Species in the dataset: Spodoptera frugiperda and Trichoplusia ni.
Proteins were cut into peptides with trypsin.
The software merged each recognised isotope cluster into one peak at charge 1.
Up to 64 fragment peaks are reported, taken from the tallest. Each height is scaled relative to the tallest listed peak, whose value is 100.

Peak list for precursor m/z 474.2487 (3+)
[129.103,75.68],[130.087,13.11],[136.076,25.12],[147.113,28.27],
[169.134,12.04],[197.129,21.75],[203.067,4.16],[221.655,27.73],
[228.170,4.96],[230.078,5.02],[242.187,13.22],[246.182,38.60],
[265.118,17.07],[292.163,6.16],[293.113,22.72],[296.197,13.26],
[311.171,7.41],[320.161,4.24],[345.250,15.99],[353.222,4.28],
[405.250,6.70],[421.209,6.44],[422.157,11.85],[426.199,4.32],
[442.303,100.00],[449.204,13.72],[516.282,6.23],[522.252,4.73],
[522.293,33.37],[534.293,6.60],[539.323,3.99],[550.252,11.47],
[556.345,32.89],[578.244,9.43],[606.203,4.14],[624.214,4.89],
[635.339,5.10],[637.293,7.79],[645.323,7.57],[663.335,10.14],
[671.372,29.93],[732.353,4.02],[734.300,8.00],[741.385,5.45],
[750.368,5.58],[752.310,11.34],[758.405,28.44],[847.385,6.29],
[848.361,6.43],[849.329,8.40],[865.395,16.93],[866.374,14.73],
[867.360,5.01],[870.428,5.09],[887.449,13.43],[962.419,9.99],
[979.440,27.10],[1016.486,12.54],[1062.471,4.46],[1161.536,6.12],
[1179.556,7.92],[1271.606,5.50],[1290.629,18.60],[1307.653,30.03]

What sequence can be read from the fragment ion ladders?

Precursor record: m/z 474.2487 | charge 3+ | neutral mass 1419.724 Da.

With water plus a proton (19.018) as the starting point, the y ladder from the C-terminus reads:
y1 147.113: +128.095 = K
y2 246.182: +99.069 = V
y3 345.250: +99.068 = V
y4 442.303: +97.053 = P
y5 556.345: +114.042 = N
y6 671.372: +115.027 = D
y7 758.405: +87.033 = S
y8 887.449: +129.044 = E
y9 1016.486: +129.037 = E
y10 1179.556: +163.070 = Y
y11 1307.653: +128.097 = K
From the last y ion to the whole peptide (MH+): 113.08 = L/I

b ions, from the N-terminus, starting at a proton (1.007):
b2 242.187: +241.180 = a gap that could be K + L/I
b3 405.250: +163.063 = Y
b4 534.293: +129.043 = E
b5 663.335: +129.042 = E
b6 750.368: +87.033 = S
b7 865.395: +115.027 = D
b8 979.440: +114.045 = N

Peptide match IKYEESDNPVVK; calc. mass 1419.725 Da. The masses do not tell L from I, so that choice is not read from the ladders.

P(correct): 99%
Annotated peaks: {"y1-H2O": 129.103, "y1-NH3": 130.087, "imm Y": 136.076, "y1": 147.113, "int PV-CO": 169.134, "int PV": 197.129, "int SD": 203.067, "y4²⁺": 221.655, "y2-H2O": 228.170, "int DN": 230.078, "b2": 242.187, "y2": 246.182, "int YE-CO": 265.118, "int YE": 293.113, "int PVV": 296.197, "int NPV": 311.171, "y3": 345.250, "b3": 405.250, "int KYE": 421.209, "int YEE": 422.157, "int DNPV": 426.199, "y4": 442.303, "b4-H2O": 516.282, "b4": 534.293, "y5-NH3": 539.323, "int KYEE": 550.252, "y5": 556.345, "a5": 635.339, "b5-H2O": 645.323, "b5": 663.335, "y6": 671.372, "b6-H2O": 732.353, "y7-NH3": 741.385, "b6": 750.368, "y7": 758.405, "b7-H2O": 847.385, "b7-NH3": 848.361, "b7": 865.395, "y8-NH3": 870.428, "y8": 887.449, "b8-NH3": 962.419, "b8": 979.440, "y9": 1016.486, "y10-H2O": 1161.536, "y10": 1179.556, "y11-NH3": 1290.629, "y11": 1307.653}